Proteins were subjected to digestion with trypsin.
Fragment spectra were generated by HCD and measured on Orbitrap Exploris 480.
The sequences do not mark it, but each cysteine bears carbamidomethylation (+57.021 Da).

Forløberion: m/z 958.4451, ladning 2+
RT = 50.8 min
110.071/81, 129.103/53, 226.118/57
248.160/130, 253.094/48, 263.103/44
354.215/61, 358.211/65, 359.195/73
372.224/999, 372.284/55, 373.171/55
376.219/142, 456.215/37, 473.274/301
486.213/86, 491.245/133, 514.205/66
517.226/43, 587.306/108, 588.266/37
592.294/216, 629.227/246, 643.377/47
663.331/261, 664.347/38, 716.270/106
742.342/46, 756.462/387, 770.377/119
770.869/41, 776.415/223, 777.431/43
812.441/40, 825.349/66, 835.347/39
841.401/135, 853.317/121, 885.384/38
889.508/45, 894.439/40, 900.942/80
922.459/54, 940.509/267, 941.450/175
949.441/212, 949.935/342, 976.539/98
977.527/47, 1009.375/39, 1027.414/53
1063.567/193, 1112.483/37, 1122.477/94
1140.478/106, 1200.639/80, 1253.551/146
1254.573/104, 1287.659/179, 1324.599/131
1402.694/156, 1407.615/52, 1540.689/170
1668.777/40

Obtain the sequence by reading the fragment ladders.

Precursor record: m/z 958.4451 | charge 2+ | neutral mass 1914.876 Da.

y ions: C-terminus first, starting mass water plus a proton (19.018):
y2 248.160: +229.142 = a gap that may be K + T (this step gives no order)
y3 376.219: +128.059 = Q
y4 491.245: +115.026 = D
y5 592.294: +101.049 = T
y6 663.331: +71.037 = A
y7 776.415: +113.084 = L/I
y8 889.508: +113.093 = L/I
y9 976.539: +87.031 = S
y10 1063.567: +87.028 = S
y11 1200.639: +137.072 = H
y12 1287.659: +87.020 = S
y13 1402.694: +115.035 = D
Last y ion to MH+: 513.19 = an unassigned stretch

Stepping through the b ions from the N-terminus, beginning from a proton (1.007):
b2 263.103: +262.096 = a gap that may be D + F, or M + M (this step gives no order)
b4 514.205: +251.102 = a gap that may be H + N (this step gives no order)
b5 629.227: +115.022 = D
b6 716.270: +87.043 = S
b7 853.317: +137.047 = H
b? 1140.478: +287.161 = a gap that may be M + R (this step gives no order)
b? 1253.551: +113.073 = L/I
b? 1324.599: +71.048 = A
b? 1540.689: +216.090 = a gap that may be D + T, or E + S (this step gives no order)
Beyond the last b ion, up to the whole peptide (MH+, less water): 357.18 = an unassigned stretch

Combined: {262.096}{251.102}DSHSSLLATDQ{229.142}. These steps give only the mass of each gap. Any L could be I.

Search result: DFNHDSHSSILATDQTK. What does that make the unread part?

262.096: DF, 262.095 by calculation
251.102: NH, 251.102 by calculation
229.142: TK, 229.143 by calculation
Calculated mass 1914.871 Da; observed 1914.876 Da.

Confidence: 99%
Identified fragments:
ion	m/z
y(2)	248.160
y(3)	376.219
y(4)	491.245
y(5)	592.294
y(6)	663.331
y(7)	776.415
y(8)	889.508
y(9)	976.539
y(10)	1063.567
y(11)	1200.639
y(12)	1287.659
y(13)	1402.694
y(14)++	770.377
y(16)++	900.942
b(2)	263.103
b(4)	514.205
b(5)	629.227
b(6)	716.270
b(7)	853.317
b(10)	1140.478
b(11)	1253.551
b(12)	1324.599
b(14)	1540.689
b(16)++	885.384
y(1)-H2O	129.103
y(3)-H2O	358.211
y(3)-NH3	359.195
b(9)-H2O	1009.375
b(10)-H2O	1122.477
b(13)-H2O	1407.615
a(4)	486.213
a(10)	1112.483
p-H2O++	949.441
p-NH3++	949.935
internal-HD	253.094
immonium H	110.071